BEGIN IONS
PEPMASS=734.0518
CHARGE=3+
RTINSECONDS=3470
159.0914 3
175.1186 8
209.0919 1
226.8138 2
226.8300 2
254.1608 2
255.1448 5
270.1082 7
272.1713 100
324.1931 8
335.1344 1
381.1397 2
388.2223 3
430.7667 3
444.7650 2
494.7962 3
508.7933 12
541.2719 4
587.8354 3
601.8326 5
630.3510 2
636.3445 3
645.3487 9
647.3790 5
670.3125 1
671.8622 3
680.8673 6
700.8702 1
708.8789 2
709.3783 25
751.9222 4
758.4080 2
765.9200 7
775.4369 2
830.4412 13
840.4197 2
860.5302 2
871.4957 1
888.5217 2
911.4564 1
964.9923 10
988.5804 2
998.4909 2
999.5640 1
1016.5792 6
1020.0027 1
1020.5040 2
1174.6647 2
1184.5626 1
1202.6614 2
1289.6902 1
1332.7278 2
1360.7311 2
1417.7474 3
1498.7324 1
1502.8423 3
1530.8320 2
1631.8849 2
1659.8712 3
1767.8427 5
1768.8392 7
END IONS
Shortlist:
- [+304.2071]-RADQIQWSAGIEPGDPR: 0.99
Mods: a TMTpro tag on the N-terminus
Theoretical neutral mass: 2199.1357 Da
Mass error: -1.0 ppm
Intensity explained: 88%
Bond coverage: 12 of 16
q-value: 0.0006
Order taken from the database: R1-D3, P13-D15
Fragment matches: imm. W (159.09) | y1 (175.12) | y2-H2O (254.16) | y2-NH3 (255.14) | PGD internal (270.11) | y2 (272.17) | b3++ (324.19) | b4++ (388.22) | b5++ (444.77) | b6++ (508.79) | y5 (541.27) | b7++ (601.83) | b3-NH3 (630.35) | b8-H2O++ (636.34) | b8++ (645.35) | b3 (647.38) | y6 (670.31) | b9-H2O++ (671.86) | b9++ (680.87) | b10-NH3++ (700.87) | b10++ (709.38) | b4-NH3 (758.41) | b11++ (765.92) | b4 (775.44) | b12++ (830.44) | y8 (840.42) | a5 (860.53) | b5-NH3 (871.50) | b5 (888.52) | y9 (911.46) | b15++ (964.99) | a6 (988.58) | y10 (998.49) | b6 (1016.58) | a7 (1174.66) | y11 (1184.56) | b7 (1202.66) | b8 (1289.69) | a9 (1332.73) | b9 (1360.73) | b10 (1417.75) | a11 (1502.84) | b11 (1530.83) | a12 (1631.88) | b12 (1659.87)

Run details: The digestion used trypsin. The peptides were measured on Orbitrap Fusion Lumos.